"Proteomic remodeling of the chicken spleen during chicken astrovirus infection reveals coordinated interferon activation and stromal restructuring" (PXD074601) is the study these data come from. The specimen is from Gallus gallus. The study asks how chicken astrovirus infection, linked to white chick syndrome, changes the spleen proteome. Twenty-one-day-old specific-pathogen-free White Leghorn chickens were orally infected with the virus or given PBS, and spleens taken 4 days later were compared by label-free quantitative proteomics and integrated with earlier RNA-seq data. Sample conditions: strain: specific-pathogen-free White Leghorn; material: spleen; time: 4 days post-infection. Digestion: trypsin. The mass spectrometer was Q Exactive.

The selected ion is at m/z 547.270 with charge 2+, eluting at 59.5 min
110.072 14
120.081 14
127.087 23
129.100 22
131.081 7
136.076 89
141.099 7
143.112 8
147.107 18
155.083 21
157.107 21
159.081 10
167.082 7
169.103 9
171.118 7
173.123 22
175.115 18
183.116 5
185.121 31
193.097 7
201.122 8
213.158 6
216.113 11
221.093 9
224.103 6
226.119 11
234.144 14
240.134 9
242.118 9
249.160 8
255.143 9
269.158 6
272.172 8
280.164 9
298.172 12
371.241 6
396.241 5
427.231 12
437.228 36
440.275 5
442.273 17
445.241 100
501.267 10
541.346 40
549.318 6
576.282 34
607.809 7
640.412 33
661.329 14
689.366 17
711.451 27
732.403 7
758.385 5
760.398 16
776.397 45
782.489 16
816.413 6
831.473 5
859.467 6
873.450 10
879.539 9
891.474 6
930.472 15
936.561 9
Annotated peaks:
mz,ion
234.144,y(2) +SK
445.241,y(5) +PGG
576.282,y(6) +M
689.366,y(7) +L
776.397,y(8) +S
873.450,y(9) +P
437.228,y(9)(2+)
930.472,y(10) +G
221.093,b(2) +YG
427.231,y(5)-18
758.385,y(8)-18
193.097,a(2)
136.076,immonium Y
Sequences that fit:
#1 YGPSLMPGGSK | 99%
Modified residues: none | Theoretical neutral mass: 1092.5274 Da | Matched intensity: 39% | Backbone bonds with an ion: 7 of 10 | Measured neutral mass: 1092.525 Da | Order taken from the database: P7-G9, S10-K11